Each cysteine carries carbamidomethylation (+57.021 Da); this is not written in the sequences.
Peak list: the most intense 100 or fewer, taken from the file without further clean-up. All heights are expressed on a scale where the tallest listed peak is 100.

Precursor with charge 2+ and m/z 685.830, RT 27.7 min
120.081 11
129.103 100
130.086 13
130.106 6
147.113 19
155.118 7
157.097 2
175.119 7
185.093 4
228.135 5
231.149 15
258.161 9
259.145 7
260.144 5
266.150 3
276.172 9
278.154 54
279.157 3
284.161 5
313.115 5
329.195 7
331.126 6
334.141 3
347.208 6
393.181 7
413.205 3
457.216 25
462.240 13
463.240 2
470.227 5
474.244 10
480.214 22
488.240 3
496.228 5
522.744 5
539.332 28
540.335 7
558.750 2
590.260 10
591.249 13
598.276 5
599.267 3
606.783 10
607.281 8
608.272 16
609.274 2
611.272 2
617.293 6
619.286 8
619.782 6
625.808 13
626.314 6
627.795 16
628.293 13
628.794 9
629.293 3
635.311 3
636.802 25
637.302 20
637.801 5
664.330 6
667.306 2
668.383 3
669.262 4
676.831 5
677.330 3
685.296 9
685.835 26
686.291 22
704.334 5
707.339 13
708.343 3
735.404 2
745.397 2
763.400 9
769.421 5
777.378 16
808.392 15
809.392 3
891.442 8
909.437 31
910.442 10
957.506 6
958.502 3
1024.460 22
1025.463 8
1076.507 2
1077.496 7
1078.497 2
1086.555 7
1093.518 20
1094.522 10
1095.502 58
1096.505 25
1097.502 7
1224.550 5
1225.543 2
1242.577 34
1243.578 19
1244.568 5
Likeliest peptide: KFADTTVQSDMK - 0.90
Modified residues: none | Chemical formula: C58H95N15O21S | Explained intensity: 64% | Stretches of unproven order: none
Peak labels:
120.081 F immonium
129.103 y1-H2O
130.086 y1-NH3
130.106 y1-H2O isotope
147.113 y1
228.135 internal VQ
258.161 b2-H2O
259.145 b2-NH3
260.144 y2-H2O
276.172 b2
278.154 y2
279.157 y2 isotope
313.115 internal QSD-H2O
329.195 b3-H2O
331.126 internal QSD
334.141 internal FAD
347.208 b3
393.181 y3
462.240 b4
463.240 b4 isotope
480.214 y4
590.260 y5-H2O
591.249 y5-NH3
608.272 y5
609.274 y5 isotope
664.330 b6
676.831 prec-H2O 2+
677.330 prec-H2O 2+ isotope
685.835 prec 2+
707.339 y6
708.343 y6 isotope
735.404 a7
745.397 b7-H2O
763.400 b7
808.392 y7
809.392 y7 isotope
909.437 y8
910.442 y8 isotope
1024.460 y9
1025.463 y9 isotope
1077.496 y10-H2O
1078.497 y10-H2O isotope
1093.518 b10
1094.522 b10 isotope
1095.502 y10
1096.505 y10 isotope
1097.502 y10 2nd isotope
1224.550 b11
1225.543 b11 isotope
1242.577 y11
1243.578 y11 isotope

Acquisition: This one is from Homo sapiens. The digesting enzyme was trypsin. Method used for fragmentation: HCD.